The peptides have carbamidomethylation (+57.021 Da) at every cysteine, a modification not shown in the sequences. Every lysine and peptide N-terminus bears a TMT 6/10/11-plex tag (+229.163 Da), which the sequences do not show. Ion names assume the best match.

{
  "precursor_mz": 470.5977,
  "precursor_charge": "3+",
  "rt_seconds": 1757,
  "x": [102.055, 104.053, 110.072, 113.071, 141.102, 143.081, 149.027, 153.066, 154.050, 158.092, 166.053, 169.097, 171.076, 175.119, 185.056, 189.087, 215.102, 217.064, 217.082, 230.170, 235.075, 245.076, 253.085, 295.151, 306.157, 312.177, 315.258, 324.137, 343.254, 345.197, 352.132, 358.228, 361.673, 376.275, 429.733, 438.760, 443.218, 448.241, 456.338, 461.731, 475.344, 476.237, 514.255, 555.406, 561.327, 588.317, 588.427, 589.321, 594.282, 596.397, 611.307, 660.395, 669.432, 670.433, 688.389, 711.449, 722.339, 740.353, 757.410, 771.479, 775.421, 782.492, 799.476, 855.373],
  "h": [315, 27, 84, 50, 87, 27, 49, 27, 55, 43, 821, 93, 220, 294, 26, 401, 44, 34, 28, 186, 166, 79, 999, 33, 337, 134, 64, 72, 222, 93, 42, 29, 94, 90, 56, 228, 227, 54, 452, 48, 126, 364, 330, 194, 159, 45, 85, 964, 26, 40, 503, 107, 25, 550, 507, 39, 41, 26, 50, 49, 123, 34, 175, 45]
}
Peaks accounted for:
mz,ion
175.12,y1+
312.18,y2+
443.22,y3+
514.26,y4+
611.31,y5+
306.16,y5++
740.35,y6+
855.37,y7+
343.25,b1+
456.34,b2+
555.41,b3+
670.43,b4+
799.48,b5+
158.09,y1-NH3+
295.15,y2-NH3+
594.28,y5-NH3+
722.34,y6-H2O+
361.67,y6-H2O++
315.26,a1+
771.48,a5+
102.06,imm(E)
104.05,imm(M)
110.07,imm(H)
230.17,whole tag
Candidates, best first:
1) ILVDEPAMHR (near certain)
Chemical formula: C59[13C]4H105N16[15N]O17S | Monoisotopic mass: 1408.7700 Da | Precursor error: +0.9 ppm | Share of listed intensity explained: 40% | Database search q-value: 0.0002 | Source protein: 1,4-alpha-glucan branching enzyme GlgB (glgB, A0ABX6ND94) | Residues: 515-524 | Species: Oceanidesulfovibrio marinus | Observed mass: 1408.771 Da

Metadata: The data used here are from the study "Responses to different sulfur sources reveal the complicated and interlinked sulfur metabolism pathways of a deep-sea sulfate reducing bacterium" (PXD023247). The sample was obtained from Oceanidesulfovibrio marinus. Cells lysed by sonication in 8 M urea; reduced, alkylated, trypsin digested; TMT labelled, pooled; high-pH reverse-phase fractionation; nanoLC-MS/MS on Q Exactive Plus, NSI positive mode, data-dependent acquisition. The peptides result from digestion with trypsin. Fragmentation was carried out by HCD, with Q Exactive Plus as the instrument.